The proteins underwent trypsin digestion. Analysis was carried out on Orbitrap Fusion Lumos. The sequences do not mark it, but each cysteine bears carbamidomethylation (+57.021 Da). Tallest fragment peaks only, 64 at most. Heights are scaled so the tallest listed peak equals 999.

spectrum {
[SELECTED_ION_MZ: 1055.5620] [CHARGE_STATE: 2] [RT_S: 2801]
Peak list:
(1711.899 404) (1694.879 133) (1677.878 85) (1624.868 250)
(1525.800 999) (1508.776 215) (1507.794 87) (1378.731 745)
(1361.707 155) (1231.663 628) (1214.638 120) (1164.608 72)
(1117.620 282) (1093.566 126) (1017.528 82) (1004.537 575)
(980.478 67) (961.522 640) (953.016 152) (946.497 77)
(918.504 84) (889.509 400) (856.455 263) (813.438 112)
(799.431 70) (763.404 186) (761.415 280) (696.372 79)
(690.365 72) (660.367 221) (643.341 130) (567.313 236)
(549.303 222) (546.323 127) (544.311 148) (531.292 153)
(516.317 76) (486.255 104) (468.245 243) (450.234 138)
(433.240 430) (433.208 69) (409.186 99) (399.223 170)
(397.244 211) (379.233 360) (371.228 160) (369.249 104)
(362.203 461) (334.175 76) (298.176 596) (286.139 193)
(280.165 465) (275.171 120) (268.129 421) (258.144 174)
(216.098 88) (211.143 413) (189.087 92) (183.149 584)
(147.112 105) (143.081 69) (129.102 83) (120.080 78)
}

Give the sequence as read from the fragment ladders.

The precursor, m/z 1055.5620 with charge state 2+, has neutral mass 2109.109 Da.

Reading the y ions from the C-terminus, with water plus a proton (19.018) as the start:
y1 147.112: +128.094 = K
y2 275.171: +128.059 = Q
y3 362.203: +87.032 = S
y4 433.240: +71.037 = A
y5 546.323: +113.083 = L/I
y6 660.367: +114.044 = N
y7 761.415: +101.048 = T
y8 889.509: +128.094 = K
y9 1004.537: +115.028 = D
y10 1117.620: +113.083 = L/I
y11 1231.663: +114.043 = N
y12 1378.731: +147.068 = F
y13 1525.800: +147.069 = F
y14 1624.868: +99.068 = V
y15 1711.899: +87.031 = S
From the end of the y ladder to the whole peptide (MH+): 398.22 = a gap that this step does not resolve

b series read N-terminus first; origin at a proton (1.007):
b2 189.087: +188.080 = a gap that could be G + M, or S + T
b3 286.139: +97.052 = P
b4 399.223: +113.084 = L/I
b5 486.255: +87.032 = S
b ion 1677.878: +1191.623 = a gap that this step does not resolve

That gives [188.080 Da]PLSVFFNLDKTNLASQK; these steps do not settle the rest. L = Leu or Ile.

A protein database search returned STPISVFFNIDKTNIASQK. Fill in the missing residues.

ST weighs 188.080, for the gap of 188.080.
Calculated mass 2109.111 Da; observed 2109.109 Da.

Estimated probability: 0.99
Matched peaks: imm F 120.08, y1-H2O 129.10, y1 147.11, int(PI-CO) 183.15, b2 189.09, int(PI) 211.14, int(TN) 216.10, a3 258.14, b3-H2O 268.13, y2 275.17, int(PIS-H2O) 280.17, b3 286.14, int(PIS) 298.18, int(SVF) 334.18, y3 362.20, a4 371.23, int(PISV) 397.24, b4 399.22, int(FFN) 409.19, y4 433.24, b5-H2O 468.25, b5 486.26, int(PISVF) 544.31, y5 546.32, b6-H2O 567.31, y6-NH3 643.34, y6 660.37, y7 761.42, y13^2 763.40, y15^2 856.46, y8 889.51, y17-NH3^2 953.02, y17^2 961.52, y9 1004.54, y10 1117.62, y11-NH3 1214.64, y11 1231.66, y12-NH3 1361.71, y12 1378.73, y13-H2O 1507.79, y13-NH3 1508.78, y13 1525.80, y14 1624.87, b15 1677.88, y15-NH3 1694.88, y15 1711.90